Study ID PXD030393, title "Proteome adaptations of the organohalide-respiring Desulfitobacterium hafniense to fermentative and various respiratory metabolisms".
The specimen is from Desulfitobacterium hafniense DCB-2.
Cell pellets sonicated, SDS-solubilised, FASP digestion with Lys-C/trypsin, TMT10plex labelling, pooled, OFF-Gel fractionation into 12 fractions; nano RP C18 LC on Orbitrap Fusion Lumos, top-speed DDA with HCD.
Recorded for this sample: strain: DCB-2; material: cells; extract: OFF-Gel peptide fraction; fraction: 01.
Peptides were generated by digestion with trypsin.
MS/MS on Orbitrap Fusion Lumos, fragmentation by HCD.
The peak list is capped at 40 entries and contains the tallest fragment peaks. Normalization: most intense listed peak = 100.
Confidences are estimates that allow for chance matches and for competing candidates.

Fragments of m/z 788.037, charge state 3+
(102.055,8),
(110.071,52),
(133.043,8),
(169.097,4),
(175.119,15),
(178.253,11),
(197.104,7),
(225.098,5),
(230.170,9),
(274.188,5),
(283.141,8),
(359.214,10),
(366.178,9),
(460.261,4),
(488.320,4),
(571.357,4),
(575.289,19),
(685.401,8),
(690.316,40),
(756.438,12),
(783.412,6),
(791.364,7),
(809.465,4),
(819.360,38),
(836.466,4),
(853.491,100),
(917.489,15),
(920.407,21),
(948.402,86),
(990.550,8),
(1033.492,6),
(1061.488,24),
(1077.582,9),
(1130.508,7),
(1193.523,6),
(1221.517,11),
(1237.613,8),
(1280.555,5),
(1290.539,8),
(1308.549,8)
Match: [TMT6plex]-ETDDEEIC[Carbamidomethyl]SHPANM[Oxidation]LTVR
Confidence: 99%
Share of listed intensity explained: 93%
Backbone bonds with an ion: 13 of 17
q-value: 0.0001
Source protein: GCN5-related N-acetyltransferase (Dhaf_3046, B8G008)
Residues: 161-178
Observed mass: 2361.089 Da
Assignments: {"102.06": "imm(E)", "110.07": "imm(H)", "133.04": "imm(C(cam))", "169.10": "int PA", "175.12": "y1", "197.10": "int SH-CO", "225.10": "int SH", "230.17": "cleaved tag", "274.19": "y2", "283.14": "int PAN", "359.21": "b1", "460.26": "b2", "488.32": "y4", "571.36": "y5-CH4SO", "575.29": "b3", "685.40": "y6-CH4SO", "690.32": "b4", "756.44": "y7-CH4SO", "791.36": "a5", "819.36": "b5", "853.49": "y8-CH4SO", "917.49": "y8", "920.41": "a6", "948.40": "b6", "990.55": "y9-CH4SO", "1033.49": "a7", "1061.49": "b7", "1077.58": "y10-CH4SO", "1193.52": "a8", "1221.52": "b8", "1237.61": "y11-CH4SO", "1280.56": "a9", "1290.54": "b9-H2O", "1308.55": "b9"}